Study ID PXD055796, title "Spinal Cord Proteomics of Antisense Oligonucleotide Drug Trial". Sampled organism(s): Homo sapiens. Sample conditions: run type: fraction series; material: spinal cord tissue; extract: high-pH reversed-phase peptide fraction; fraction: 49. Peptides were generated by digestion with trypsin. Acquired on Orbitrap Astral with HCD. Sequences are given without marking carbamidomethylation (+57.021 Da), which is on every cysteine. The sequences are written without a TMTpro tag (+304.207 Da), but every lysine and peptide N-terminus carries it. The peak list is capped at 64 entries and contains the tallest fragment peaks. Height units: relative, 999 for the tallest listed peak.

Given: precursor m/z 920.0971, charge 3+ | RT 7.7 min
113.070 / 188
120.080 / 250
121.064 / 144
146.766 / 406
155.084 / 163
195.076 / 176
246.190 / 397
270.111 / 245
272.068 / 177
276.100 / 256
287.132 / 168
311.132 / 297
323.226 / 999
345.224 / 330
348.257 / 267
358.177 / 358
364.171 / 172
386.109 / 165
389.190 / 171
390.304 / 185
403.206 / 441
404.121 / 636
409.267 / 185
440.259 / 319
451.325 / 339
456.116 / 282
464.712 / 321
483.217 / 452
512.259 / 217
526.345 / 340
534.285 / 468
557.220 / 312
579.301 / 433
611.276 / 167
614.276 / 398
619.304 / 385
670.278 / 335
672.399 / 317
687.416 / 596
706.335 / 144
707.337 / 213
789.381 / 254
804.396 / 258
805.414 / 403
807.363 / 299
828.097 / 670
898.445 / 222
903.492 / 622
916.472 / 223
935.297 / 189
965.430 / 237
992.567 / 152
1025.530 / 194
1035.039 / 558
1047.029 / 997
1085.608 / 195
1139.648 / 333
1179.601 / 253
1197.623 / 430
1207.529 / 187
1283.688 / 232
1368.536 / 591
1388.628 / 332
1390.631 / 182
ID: DNGDVCQDCIQM(+15.99)VTDIQTAVR, highly likely, 90%
Mods: oxidation on M12
Formula: C104[13C]7H185N31[15N]2O42S3
Theoretical neutral mass: 2757.2693 Da
Precursor mass error: +0.1 ppm
Matched intensity: 16%
Bonds covered: 8 of 20
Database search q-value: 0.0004
Organism: Homo sapiens
Measured neutral mass: 2757.269 Da
Order not fixed by the main ion series: D1-N2, G3-D4, Q7-C9, I10-V13, T14-D15, I16-T18, A19-R21
Peaks accounted for:
  345.22 y_3
  687.42 y_6
  903.49 y_8
  534.29 b_2
  706.34 b_4
  805.41 b_5
  965.43 b_6
  1368.54 b_9